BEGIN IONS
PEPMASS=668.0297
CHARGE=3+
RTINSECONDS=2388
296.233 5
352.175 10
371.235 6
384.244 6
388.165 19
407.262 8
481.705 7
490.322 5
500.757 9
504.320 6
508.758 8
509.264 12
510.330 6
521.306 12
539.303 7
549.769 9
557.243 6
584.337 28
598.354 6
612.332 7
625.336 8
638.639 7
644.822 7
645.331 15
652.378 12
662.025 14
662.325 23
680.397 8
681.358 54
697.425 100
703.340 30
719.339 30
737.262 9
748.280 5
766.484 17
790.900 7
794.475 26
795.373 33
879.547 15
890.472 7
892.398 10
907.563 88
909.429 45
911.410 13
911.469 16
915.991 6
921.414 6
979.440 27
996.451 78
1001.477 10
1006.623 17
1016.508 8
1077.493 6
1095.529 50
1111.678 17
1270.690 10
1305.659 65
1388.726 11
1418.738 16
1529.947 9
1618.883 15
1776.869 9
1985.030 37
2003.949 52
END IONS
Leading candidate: IKENVLPIVSNNC[Carbamidomethyl]NFIK - 0.99
Molecular formula: C89H148N24O26S
Theoretical neutral mass: 2001.0717 Da
Precursor error: -2.2 ppm
Matched intensity: 55%
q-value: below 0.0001
Organism: Flavobacterium johnsoniae
Precursor neutral mass: 2001.067 Da
Order taken from the database: I1-E3, N4-V5, N12-C13, F15-K17
Assigned peaks:
407.262: y3
521.306: y4
795.373: y6
909.429: y7
996.451: y8
1095.529: y9
1305.659: y11
1418.738: y12
371.235: b3
584.337: b5
697.425: b6
794.475: b7
907.563: b8
1006.623: b9
892.398: y7-NH3
979.440: y8-NH3
1077.493: y9-H2O
644.822: y11-NH3^2+
680.397: b6-NH3
652.378: b12-H2O^2+
766.484: a7
662.025: precursor-H2O^3+

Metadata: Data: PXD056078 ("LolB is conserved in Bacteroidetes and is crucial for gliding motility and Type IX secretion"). The specimen is from Flavobacterium johnsoniae. Membranes pelleted by ultracentrifugation, inner membrane solubilized with N-lauroylsarcosine; FASP trypsin digestion; nanoElute2 60 min gradient, C18 25 cm column; timsTOF Pro PASEF; PEAKS label-free quantification. Digested with trypsin. Instrument | timsTOF Pro.